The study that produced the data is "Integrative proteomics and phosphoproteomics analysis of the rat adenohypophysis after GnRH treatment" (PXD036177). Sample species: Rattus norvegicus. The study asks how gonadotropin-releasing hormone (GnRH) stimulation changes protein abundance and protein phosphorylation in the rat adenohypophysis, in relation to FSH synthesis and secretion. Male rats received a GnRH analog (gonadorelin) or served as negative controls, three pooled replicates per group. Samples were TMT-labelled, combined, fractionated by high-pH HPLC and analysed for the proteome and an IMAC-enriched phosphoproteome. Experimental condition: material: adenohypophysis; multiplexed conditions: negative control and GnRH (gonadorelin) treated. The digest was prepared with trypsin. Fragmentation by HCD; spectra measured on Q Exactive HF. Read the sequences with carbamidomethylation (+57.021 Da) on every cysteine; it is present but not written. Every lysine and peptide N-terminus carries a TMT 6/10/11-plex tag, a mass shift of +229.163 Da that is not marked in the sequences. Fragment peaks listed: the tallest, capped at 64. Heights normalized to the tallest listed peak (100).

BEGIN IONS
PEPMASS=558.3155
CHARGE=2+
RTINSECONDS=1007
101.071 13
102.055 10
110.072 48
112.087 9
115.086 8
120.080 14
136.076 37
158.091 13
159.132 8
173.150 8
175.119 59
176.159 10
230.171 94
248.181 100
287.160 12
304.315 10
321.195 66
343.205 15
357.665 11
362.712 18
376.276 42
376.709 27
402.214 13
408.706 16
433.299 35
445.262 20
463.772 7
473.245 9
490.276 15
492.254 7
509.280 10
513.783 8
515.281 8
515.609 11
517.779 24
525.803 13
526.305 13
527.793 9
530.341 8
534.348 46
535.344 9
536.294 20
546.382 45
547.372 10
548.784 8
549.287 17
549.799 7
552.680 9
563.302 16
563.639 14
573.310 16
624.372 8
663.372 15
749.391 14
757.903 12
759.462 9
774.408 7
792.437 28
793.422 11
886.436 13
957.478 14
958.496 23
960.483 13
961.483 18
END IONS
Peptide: HSLGMSVR (confidence 0.90)
Bonds covered: 4 of 7 | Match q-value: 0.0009 | Protein match: Trafficking protein particle complex subunit 8 (Trappc8, F1M9W9) | Location: 871-878 | Species: Rattus norvegicus | Precursor neutral mass: 1114.616 Da | Order not shown by the fragments: S2-L3, M5-V7
Peak labels: H immonium (110.072); R-NH3 immonium (112.087); y1-NH3 (158.091); y1 (175.119); intact tag (230.171); y3-H2O (343.205); y4 (492.254); y5 (549.287); parent-NH3 2+ (549.799); b4 (624.372); y7 (749.391)